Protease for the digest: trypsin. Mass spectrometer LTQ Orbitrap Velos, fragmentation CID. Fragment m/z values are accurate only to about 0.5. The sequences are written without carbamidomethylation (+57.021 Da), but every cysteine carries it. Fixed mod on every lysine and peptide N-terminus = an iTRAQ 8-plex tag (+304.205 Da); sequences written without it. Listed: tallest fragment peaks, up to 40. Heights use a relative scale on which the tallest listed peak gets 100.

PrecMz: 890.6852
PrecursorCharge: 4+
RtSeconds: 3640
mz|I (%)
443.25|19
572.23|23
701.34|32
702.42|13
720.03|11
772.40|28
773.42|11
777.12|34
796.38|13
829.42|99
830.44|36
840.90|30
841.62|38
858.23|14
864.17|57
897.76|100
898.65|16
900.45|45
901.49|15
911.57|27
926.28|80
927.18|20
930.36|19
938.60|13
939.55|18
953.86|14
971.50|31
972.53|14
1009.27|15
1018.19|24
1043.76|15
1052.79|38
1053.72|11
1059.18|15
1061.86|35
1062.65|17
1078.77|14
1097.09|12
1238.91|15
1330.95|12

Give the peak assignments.
897.76 -> b13++ | 829.42 -> y9+ | 926.28 -> b14++ | 900.45 -> y10+ | 1052.79 -> b17-H2O++ or b7+ | 830.44 -> y9+ isotope | 1061.86 -> b17++ | 777.12 -> b11++ | 701.34 -> y7+ | 971.50 -> y11+ | 840.90 -> b12++ | 772.40 -> y8+ | 1018.19 -> b16++ | 572.23 -> y6+ | 443.25 -> y5+ | 939.55 -> b6+ | 901.49 -> y10+ isotope | 1009.27 -> b16-H2O++ | 1238.91 -> b20++ | 972.53 -> y11+ isotope | 702.42 -> y7+ isotope | 1330.95 -> b22++ | 720.03 -> y15++ | 773.42 -> y8+ isotope

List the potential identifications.
1. DSLGDFIEHYAQLGPSSPEQLAAGAEEGGGPR, near certain